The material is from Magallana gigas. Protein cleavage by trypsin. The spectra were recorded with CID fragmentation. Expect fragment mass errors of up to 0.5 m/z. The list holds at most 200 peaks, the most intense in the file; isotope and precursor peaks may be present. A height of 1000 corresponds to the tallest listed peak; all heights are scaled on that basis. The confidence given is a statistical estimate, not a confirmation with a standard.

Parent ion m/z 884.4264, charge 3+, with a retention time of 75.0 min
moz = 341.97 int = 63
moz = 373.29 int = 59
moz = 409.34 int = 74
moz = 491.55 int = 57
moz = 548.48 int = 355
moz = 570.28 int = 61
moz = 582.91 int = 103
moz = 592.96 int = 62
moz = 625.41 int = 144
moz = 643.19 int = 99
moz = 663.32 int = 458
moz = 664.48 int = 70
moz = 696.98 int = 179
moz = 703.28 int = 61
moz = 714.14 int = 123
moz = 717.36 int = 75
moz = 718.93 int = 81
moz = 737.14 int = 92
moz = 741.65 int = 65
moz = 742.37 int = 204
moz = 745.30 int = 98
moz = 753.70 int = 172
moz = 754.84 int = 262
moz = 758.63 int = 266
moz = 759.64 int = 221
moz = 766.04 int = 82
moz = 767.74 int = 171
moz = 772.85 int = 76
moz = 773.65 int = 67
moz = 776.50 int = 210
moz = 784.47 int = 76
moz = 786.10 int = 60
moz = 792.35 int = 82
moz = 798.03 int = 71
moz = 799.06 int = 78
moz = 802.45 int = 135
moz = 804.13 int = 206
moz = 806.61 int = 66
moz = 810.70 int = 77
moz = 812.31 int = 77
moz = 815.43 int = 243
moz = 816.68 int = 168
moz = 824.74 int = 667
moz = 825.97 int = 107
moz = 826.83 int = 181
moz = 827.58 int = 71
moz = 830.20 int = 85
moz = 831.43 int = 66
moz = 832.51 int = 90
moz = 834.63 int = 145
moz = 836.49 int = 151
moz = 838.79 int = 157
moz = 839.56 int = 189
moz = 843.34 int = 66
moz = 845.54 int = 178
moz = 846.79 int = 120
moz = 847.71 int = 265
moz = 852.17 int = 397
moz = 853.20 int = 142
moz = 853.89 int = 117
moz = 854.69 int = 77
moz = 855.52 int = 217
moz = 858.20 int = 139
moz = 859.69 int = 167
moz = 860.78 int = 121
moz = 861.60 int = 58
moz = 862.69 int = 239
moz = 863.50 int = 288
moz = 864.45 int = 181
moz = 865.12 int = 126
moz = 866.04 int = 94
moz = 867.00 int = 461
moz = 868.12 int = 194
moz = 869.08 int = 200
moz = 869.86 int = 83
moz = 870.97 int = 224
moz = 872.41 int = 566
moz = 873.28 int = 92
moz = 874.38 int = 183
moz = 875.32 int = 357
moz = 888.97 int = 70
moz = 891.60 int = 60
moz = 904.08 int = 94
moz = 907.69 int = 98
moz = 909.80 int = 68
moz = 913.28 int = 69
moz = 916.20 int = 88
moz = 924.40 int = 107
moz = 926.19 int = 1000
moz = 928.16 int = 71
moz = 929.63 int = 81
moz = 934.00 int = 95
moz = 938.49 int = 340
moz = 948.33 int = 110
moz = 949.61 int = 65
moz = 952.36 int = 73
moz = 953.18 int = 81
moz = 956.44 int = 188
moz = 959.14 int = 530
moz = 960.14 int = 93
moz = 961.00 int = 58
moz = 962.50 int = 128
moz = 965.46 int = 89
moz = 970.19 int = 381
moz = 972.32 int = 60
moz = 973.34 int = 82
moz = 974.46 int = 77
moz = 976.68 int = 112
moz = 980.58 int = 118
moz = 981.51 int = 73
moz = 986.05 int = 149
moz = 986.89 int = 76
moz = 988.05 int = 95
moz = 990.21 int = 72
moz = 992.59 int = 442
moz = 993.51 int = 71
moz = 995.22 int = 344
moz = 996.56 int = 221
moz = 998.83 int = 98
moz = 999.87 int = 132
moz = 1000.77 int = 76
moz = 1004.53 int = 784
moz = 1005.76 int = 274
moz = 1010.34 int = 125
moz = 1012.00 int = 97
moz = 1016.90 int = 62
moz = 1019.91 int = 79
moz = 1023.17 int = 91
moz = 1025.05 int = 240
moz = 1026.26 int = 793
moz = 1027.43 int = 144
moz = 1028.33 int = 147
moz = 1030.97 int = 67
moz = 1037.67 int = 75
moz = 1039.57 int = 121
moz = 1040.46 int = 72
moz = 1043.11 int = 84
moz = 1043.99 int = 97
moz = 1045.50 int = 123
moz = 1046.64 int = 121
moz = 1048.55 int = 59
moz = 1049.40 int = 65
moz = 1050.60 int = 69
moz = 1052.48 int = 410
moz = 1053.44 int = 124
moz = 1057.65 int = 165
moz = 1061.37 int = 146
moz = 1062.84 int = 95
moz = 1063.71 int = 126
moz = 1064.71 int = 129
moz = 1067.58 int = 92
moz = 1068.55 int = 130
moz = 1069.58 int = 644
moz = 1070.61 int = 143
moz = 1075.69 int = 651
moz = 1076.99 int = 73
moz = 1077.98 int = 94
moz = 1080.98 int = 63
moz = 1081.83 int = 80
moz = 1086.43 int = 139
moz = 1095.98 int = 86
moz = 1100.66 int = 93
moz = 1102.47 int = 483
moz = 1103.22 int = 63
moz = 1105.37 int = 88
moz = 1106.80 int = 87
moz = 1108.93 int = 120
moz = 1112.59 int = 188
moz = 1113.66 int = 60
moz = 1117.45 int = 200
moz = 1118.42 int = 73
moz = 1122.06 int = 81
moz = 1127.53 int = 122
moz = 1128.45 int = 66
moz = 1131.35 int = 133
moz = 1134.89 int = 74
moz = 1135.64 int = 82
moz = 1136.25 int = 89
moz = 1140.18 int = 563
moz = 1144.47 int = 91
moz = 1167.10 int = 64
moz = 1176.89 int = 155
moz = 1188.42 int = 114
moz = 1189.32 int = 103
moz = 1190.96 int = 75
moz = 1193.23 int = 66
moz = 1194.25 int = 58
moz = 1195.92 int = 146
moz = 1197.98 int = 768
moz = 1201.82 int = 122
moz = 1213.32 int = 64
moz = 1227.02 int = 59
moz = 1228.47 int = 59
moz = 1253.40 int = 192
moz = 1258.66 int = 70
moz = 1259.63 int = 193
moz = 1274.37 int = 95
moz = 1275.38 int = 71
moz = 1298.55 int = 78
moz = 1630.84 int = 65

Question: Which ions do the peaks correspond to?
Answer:
| m/z | ion |
|---|---|
| 548.48 | y5 |
| 663.32 | y6 |
| 776.50 | y7 |
| 891.60 | y8 |
| 1004.53 | y9 |
| 1117.45 | y10 |
| 696.98 | y12 2+ |
| 804.13 | y14 2+ |
| 839.56 | y15 2+ |
| 904.08 | y16 2+ |
| 1025.05 | y18 2+ |
| 1075.69 | y19 2+ |
| 1140.18 | y20 2+ |
| 1197.98 | y21 2+ |
| 717.36 | b7 |
| 845.54 | b8 |
| 1045.50 | b10 |
| 1144.47 | b11 |
| 1259.63 | b12 |
| 824.74 | b15 2+ |
| 938.49 | b17 2+ |
| 995.22 | b18 2+ |
| 1052.48 | b19 2+ |
| 1253.40 | b23 2+ |
| 956.44 | b9-H2O |
| 1127.53 | b11-NH3 |
| 664.48 | y6 13C |
| 1118.42 | y10 13C |
| 1128.45 | b11-NH3 13C |

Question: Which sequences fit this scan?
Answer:
  SGLDETNQEAVDKFLLDLDGTENK: 0.99

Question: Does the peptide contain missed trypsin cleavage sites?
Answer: Total missed: 1 (after K13).

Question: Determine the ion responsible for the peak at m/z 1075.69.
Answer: m/z 1075.69 is y19 2+: the last 19 residues (TNQEAVDKFLLDLDGTENK), charge 2+.

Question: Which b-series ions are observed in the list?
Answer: b7, b8, b10, b11, b12, b15, b17, b18, b19 and b23.

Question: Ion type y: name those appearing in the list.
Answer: y5, y6, y7, y8, y9, y10, y12, y14, y15, y16, y18, y19, y20 and y21.